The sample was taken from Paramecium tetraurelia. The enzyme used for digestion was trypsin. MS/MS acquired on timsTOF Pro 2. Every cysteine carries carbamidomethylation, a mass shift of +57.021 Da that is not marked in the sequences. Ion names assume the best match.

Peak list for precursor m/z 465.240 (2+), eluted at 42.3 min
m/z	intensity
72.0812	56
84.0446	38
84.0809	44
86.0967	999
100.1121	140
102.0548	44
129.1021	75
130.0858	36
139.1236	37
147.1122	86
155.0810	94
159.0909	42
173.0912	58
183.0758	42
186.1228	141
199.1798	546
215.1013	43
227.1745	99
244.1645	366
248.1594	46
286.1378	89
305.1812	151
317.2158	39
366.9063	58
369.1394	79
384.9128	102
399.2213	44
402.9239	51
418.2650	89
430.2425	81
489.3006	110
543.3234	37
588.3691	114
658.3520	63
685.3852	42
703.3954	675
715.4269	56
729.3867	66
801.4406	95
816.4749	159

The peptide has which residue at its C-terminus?
Residue: lysine (K).

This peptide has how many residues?
The peptide has 8 residues.

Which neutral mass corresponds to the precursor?
928.465 Da, where the mass equals 2 times (m/z − 1.00728).

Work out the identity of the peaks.
imm(L/I) 86.0967
y2 244.1645
y1 147.1122
y3 430.2425
b4-H2O 369.1394
y1-H2O 129.1021
y6 729.3867
y5 658.3520
a2 173.0912
imm(K-NH3) 84.0809
a1 102.0548
b2-H2O 183.0758
imm(W) 159.0909
imm(E-H2O) 84.0446
y4 543.3234
y1-NH3 130.0858

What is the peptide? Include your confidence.
* EAADLWPK [99%]
Another precursor seems to contribute: IIDVALGTK [z=2] - b2 227.1745, y2 248.1594, y3 305.1812, y4 418.2650, y5 489.3006, y6 588.3691, y7 703.3954, y8 816.4749